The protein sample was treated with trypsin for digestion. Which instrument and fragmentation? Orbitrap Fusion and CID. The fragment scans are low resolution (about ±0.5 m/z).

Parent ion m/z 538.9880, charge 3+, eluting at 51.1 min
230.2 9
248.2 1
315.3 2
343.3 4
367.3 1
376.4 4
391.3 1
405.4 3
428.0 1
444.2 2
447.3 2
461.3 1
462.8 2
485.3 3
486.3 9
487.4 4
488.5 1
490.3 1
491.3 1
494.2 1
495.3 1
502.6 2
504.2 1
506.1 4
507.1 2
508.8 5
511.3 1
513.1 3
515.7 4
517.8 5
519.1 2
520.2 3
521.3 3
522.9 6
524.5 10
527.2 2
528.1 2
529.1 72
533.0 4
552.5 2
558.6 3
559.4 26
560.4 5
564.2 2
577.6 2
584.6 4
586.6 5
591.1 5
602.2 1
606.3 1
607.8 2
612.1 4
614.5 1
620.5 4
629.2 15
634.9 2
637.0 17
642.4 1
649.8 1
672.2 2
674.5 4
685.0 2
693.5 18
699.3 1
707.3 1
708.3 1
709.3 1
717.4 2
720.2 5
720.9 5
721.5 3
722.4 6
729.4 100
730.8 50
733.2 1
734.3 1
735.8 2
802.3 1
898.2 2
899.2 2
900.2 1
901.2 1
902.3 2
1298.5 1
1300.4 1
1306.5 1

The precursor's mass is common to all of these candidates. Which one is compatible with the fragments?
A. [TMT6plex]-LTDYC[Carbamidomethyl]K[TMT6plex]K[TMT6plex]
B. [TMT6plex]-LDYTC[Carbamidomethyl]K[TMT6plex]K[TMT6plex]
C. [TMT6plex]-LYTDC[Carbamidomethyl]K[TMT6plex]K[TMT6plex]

[TMT6plex]-LTDYC[Carbamidomethyl]K[TMT6plex]K[TMT6plex] (A). For the b and y ions, the match counts are 12 for A, 8 for B and 10 for C.

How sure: 99%
Fragment ions:
343.3: b1
376.4: y1
444.2: b2
529.1: y4^2
559.4: b3
560.4: b3 isotope
586.6: y5^2
620.5: b6^2
637.0: y6^2
722.4: b4